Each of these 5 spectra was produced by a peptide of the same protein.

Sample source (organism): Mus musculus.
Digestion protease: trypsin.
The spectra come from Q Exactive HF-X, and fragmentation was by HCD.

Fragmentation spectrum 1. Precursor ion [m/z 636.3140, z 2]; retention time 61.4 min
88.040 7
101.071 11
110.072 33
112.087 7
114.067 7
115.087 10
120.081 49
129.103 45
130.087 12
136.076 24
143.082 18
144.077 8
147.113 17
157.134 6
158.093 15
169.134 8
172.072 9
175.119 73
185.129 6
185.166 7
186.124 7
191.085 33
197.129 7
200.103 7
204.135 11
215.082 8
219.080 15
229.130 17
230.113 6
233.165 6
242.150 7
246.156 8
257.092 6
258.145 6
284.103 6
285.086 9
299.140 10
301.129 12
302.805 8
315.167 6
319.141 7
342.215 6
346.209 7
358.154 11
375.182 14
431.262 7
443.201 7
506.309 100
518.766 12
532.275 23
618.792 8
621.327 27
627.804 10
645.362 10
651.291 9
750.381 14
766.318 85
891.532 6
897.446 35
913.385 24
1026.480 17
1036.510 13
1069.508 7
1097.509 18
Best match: SMRFEDFLAR [very high]
Assigned peaks:
y4: 506.309
b6: 766.318
y1: 175.119
imm(F): 120.081
y7: 897.446
a2: 191.085
b7: 913.385
b9: 1097.509
b8: 1026.480
y2-17: 229.130
y1-17: 158.093
b2: 219.080
b3: 375.182
y6: 750.381
y8-17: 1036.510
y8-17^2: 518.766
b3-17: 358.154
p-17^2: 627.804
b5: 651.291
y2: 246.156
imm(D): 88.040
a9: 1069.508
imm(R-17): 112.087
internal LA: 185.129
y3-17: 342.215
internal LA-28: 157.134

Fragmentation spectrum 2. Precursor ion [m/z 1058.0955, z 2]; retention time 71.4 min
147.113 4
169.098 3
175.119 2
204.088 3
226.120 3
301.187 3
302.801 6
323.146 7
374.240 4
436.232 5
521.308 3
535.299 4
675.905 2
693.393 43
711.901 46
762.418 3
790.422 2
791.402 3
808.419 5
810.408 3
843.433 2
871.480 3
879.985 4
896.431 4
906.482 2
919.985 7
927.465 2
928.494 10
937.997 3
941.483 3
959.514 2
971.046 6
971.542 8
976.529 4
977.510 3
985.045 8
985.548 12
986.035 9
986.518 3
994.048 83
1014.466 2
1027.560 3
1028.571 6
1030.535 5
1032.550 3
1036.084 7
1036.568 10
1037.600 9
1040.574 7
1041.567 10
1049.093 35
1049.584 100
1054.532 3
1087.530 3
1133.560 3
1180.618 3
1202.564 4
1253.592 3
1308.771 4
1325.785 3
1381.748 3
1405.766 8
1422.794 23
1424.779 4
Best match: NAHLVSLRRFLDTAFNLK [very high]
Assigned peaks:
p-17^2: 1049.584
b12^2: 711.901
y6: 693.393
p-18^2: 1049.093
b12: 1422.794
b17^2 iso1: 985.548
b16^2: 928.494
b17^2: 985.045
b12-17: 1405.766
b3: 323.146
b16-17^2: 919.985
y7: 808.419
b4: 436.232
y1: 147.113
y3: 374.240
b5: 535.299
b17-17^2: 976.529
b15^2: 871.480
y4: 521.308
b13^2: 762.418

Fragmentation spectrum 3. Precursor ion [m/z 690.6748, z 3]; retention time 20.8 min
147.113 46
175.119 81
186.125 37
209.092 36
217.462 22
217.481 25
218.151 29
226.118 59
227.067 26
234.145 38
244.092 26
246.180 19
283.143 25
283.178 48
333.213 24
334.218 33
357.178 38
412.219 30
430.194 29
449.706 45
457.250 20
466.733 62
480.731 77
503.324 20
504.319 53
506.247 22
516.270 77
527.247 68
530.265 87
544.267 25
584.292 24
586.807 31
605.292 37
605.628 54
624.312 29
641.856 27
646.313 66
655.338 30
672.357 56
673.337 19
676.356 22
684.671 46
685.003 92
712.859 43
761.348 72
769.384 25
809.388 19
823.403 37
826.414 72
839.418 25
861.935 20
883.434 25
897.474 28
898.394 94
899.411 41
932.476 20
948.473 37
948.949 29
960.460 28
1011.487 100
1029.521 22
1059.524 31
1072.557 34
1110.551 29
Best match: GTFSHRHHVLHDQEVDR [very high]
Assigned peaks:
y8: 1011.487
y7: 898.394
p-17^3: 685.003
b9^2: 530.265
y1: 175.119
b8^2: 480.731
y6: 761.348
y5: 646.313
p-18^3: 684.671
y7^2: 449.706
b12^2: 712.859
internal QEV: 357.178
b7: 823.403
b9: 1059.524
b10^2: 586.807
b11^2: 655.338
y9: 1110.551
y10^2: 624.312
b8: 960.460
internal DQ: 244.092
y13^2: 839.418
y8^2: 506.247

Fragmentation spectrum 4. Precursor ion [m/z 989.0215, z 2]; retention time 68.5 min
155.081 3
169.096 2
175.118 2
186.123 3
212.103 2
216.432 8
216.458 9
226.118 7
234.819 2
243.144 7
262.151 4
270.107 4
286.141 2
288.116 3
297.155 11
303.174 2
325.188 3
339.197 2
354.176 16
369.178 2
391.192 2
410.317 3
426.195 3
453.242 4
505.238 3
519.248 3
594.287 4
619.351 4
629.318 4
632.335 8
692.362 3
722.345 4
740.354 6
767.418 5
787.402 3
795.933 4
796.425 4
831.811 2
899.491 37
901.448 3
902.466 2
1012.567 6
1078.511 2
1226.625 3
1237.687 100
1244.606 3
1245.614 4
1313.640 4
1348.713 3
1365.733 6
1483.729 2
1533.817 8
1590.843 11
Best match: EASVGPAQPQLPAVLQESR [very high]
Assigned peaks:
y11: 1237.687
y8: 899.491
internal QPQ: 354.176
y15: 1590.843
internal PAQ: 297.155
y5: 632.335
y14: 1533.817
internal QP: 226.118
y12: 1365.733
y9: 1012.567
b8: 740.354
y14^2: 767.418
b8-18: 722.345
y11^2: 619.351
b7-18: 594.287
y2: 262.151
b3-18: 270.107
y15^2: 795.933
b5-18: 426.195
y4: 519.248
internal GP: 155.081
y15-17^2: 787.402
b3: 288.116
y12-17: 1348.713
internal VGPA: 325.188
b4-18: 369.178
y3: 391.192
internal PA: 169.096
y1: 175.118

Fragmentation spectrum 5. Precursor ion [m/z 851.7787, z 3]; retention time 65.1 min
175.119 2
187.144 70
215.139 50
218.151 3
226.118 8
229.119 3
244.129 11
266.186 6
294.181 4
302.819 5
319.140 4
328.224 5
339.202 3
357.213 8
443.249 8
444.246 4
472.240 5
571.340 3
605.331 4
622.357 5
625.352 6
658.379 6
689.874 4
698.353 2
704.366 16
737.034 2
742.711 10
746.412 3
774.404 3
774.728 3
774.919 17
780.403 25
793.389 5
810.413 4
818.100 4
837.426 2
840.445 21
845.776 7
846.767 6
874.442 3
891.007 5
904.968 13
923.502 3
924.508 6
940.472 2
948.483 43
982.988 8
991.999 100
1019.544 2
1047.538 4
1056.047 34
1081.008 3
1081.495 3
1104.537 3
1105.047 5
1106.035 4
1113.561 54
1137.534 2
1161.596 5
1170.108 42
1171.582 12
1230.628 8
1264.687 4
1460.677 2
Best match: TIIDKSSEMGIENVILGMPHRGR [very high]
Assigned peaks:
y18^2: 991.999
a2: 187.144
y20^2: 1113.561
b2: 215.139
y17^2: 948.483
y21^2: 1170.108
y19^2: 1056.047
y21^3: 780.403
y15^2: 840.445
y14^2: 774.919
y16^2: 904.968
internal DK: 244.129
y20^3: 742.711
y18-18^2: 982.988
internal IDK: 357.213
b4: 443.249
p-18^3: 845.776
b6: 658.379
y11^2: 625.352
b21^2: 1161.596
b3: 328.224
y20-17^2: 1105.047
y5: 622.357
y7-17: 793.389
y12^2: 689.874
y5-17: 605.331
y19-17^2: 1047.538
y22^3: 818.100
y7: 810.413
internal IDKS: 444.246
b5: 571.340
y13^2: 746.412
y8: 923.502
internal ID: 229.119
b8: 874.442
y1: 175.119
y9-17: 1019.544

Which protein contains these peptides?
2-oxoglutarate dehydrogenase-like, mitochondrial (Ogdhl, E9Q7L0).

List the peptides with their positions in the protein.
EASVGPAQPQLPAVLQESR (80-98), SMRFEDFLAR (267-276), TIIDKSSEMGIENVILGMPHRGR (298-320), GTFSHRHHVLHDQEVDR (687-703), NAHLVSLRRFLDTAFNLK (1005-1022).

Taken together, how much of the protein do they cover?
Of 1029 residues, they cover 87 (8%).